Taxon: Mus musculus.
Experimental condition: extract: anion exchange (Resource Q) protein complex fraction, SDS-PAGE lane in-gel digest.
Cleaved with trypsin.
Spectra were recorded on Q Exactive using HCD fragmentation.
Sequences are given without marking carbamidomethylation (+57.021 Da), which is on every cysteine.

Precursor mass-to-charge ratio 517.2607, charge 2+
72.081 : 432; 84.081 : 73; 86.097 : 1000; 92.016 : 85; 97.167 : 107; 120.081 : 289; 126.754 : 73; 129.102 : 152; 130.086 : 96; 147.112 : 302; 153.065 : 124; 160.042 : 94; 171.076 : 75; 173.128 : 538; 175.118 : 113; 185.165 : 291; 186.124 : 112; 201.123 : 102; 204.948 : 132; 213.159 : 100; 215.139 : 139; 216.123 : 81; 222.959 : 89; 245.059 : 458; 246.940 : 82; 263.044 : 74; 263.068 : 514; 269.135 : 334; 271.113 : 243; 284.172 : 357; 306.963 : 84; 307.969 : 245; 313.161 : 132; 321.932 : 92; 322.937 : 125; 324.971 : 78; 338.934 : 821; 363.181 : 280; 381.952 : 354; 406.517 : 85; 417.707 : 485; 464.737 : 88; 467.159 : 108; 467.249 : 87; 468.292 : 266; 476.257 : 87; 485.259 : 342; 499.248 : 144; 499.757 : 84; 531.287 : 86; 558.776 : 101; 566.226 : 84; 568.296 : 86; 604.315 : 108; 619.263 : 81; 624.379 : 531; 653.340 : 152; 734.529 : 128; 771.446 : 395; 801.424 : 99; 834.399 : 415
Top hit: [+27.9949]-SM[+15.9949]FGVAIHK
Chance of being right: 70%
Close rivals: S[+27.9949]M[+15.9949]FGVAIHK, 20%
Organism: Mus musculus | Observed mass: 1032.507 Da
Peak identities, taking the likeliest candidate: 72.081 = imm. V | 84.081 = imm. K-NH3 | 86.097 = imm. L/I | 120.081 = imm. F | 129.102 = y1-H2O | 130.086 = y1-NH3 | 147.112 = y1 | 245.059 = b2-H2O | 263.068 = b2 | 284.172 = y2 | 467.159 = b4 | 468.292 = y4 | 485.259 = precursor-CH4SO++ | 566.226 = b5 | 619.263 = b6-H2O | 624.379 = y6 | 771.446 = y7